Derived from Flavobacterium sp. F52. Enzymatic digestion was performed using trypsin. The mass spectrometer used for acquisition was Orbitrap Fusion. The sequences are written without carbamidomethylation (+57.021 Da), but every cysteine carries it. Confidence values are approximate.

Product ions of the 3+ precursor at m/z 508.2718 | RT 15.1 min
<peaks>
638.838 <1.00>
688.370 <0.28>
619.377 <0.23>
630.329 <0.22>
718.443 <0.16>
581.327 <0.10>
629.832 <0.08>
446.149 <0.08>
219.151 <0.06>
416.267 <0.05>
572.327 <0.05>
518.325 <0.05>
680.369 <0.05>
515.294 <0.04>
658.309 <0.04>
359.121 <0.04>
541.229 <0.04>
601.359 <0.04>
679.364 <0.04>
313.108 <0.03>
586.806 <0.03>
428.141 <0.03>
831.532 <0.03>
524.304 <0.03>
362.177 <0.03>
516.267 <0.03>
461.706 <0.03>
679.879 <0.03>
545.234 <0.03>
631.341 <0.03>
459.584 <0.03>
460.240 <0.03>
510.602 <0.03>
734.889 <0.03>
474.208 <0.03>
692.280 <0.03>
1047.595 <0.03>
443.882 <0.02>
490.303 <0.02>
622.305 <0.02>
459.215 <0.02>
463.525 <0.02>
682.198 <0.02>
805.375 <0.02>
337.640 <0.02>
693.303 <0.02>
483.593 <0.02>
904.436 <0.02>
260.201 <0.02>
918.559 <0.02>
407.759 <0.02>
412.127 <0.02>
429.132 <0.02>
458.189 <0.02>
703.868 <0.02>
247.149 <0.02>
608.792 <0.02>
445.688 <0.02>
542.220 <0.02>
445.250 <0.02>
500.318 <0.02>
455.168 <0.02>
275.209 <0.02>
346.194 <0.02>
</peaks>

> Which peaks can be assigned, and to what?
275.21 [y(2)], 518.33 [y(4)], 619.38 [y(5)], 718.44 [y(6)], 831.53 [y(7)], 416.27 [y(7) 2+], 918.56 [y(8)], 1047.60 [y(9)], 524.30 [y(9) 2+], 581.33 [y(10) 2+], 638.84 [y(11) 2+], 688.37 [y(12) 2+], 362.18 [b(3)], 692.28 [b(6)], 805.38 [b(7)], 904.44 [b(8)], 500.32 [y(4)-H2O], 601.36 [y(5)-H2O], 407.76 [y(7)-NH3 2+], 515.29 [y(9)-H2O 2+], 572.33 [y(10)-H2O 2+], 629.83 [y(11)-H2O 2+], 630.33 [y(11)-NH3 2+], 679.36 [y(12)-H2O 2+], 219.15 [a(2)], 359.12 [internal-DNE], 446.15 [internal-DNES], 458.19 [internal-VDNE]

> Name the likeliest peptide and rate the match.
FVDNESIVTDKKK (near certain)

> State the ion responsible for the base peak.
mz=638.838; ion=y(11) 2+; description=the last 11 residues (DNESIVTDKKK), charge 2+

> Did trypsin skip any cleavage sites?
Yes: after K11 and K12 (2 in all).